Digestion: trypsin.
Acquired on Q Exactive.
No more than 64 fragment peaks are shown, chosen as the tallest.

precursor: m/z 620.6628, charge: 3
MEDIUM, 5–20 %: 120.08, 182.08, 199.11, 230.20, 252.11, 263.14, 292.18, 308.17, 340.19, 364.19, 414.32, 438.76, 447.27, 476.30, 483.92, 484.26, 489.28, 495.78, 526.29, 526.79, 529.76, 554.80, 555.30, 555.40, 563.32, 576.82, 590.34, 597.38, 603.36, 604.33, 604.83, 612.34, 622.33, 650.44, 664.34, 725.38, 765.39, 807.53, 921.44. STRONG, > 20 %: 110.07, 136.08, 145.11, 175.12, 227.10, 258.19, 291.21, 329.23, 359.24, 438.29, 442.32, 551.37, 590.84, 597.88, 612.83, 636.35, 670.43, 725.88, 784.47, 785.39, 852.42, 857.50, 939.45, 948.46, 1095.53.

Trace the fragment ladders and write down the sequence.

The uncharged mass of the precursor at m/z 620.6628 (3+) is 1858.967 Da.

y series, read from the C-terminus, beginning at water plus a proton (19.018):
y1 175.12: +156.10 = R
y? 489.28: +314.16 = a stretch that the mass alone does not identify
y? 636.35: +147.07 = F
y? 765.39: +129.04 = E
y? 852.42: +87.03 = S
y? 939.45: +87.03 = S
Remainder from the last y ion to MH+: 920.52 = a stretch that the mass alone does not identify

b series, read from the N-terminus, beginning at a proton (1.007):
b1 258.19: +257.18 = L/I with the terminal +144.10
b2 329.23: +71.04 = A
b3 442.32: +113.09 = L/I
b4 555.40: +113.08 = L/I
b5 670.43: +115.03 = D
b6 784.47: +114.04 = N

Given the precursor mass, the b ion at 784.47 and the y ion at 939.45 break bonds that are 137.06 apart: H

Result: (itraq4)-LALLDNHSSEF<gap 314.16>R, incomplete where a mass is shown. Read L as L or I.

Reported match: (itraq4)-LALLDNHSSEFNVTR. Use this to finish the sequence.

NVT weighs 314.159, for the gap of 314.16.
Peptide mass: 1858.966 Da (calculated).

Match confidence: 99%
Identified fragments: 110.07 H immonium, 120.08 F immonium, 145.11 whole tag, 175.12 y1, 230.20 a1, 252.11 internal NH, 258.19 b1, 329.23 b2, 414.32 a3, 442.32 b3, 489.28 y4, 495.78 b8-H2O++, 529.76 y9-H2O++, 555.40 b4, 636.35 y5, 670.43 b5, 765.39 y6, 784.47 b6, 852.42 y7, 921.44 y8-H2O, 939.45 y8